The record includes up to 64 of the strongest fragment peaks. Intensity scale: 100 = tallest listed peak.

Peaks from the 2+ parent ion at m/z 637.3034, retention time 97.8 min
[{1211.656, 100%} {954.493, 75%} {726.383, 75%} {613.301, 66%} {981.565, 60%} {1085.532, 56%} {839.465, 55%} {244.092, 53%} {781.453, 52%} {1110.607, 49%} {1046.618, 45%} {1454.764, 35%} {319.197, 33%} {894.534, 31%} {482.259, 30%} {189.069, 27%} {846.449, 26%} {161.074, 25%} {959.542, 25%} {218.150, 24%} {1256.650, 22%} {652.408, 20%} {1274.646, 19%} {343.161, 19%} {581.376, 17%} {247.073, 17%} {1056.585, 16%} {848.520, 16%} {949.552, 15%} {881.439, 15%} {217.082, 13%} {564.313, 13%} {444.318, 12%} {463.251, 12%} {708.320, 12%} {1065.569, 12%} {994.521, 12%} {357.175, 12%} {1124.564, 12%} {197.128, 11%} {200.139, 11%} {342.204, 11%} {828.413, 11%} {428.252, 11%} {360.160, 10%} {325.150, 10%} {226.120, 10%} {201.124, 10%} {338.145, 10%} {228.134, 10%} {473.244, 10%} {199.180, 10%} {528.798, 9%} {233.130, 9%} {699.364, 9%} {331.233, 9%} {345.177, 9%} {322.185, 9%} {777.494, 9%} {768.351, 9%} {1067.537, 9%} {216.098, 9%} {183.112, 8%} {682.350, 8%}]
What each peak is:
218.150,y2 +AK
319.197,y3 +T
482.259,y4 +Y
613.301,y5 +M
726.383,y6 +I
839.465,y7 +L
954.493,y8 +D
1085.532,y9 +M
189.069,b2 +GM
200.139,y2-H2O
201.124,y2-NH3
161.074,a2
360.160,internal-MDL
473.244,internal-MDLI
Suggested sequence: GMMDLIMYTAK
Confidence: 99%
Competing matches: none in contention
Modified residues: none | Mass error: +0.5 ppm | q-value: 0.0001 | Source protein: Mitochondrial dicarboxylate carrier (g.39000, A0A1B6FSR3) | Measured neutral mass: 1272.592 Da

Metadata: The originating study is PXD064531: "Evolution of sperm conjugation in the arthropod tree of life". Experimental condition: organism: Cuerna striata; material: spermatostyles (pooled from several males); extract: SDS-PAGE gel slice, in-gel tryptic digest; fraction: gel slice 3. Cleavage enzyme: trypsin. The mass spectrometer used for acquisition was Orbitrap Fusion Lumos.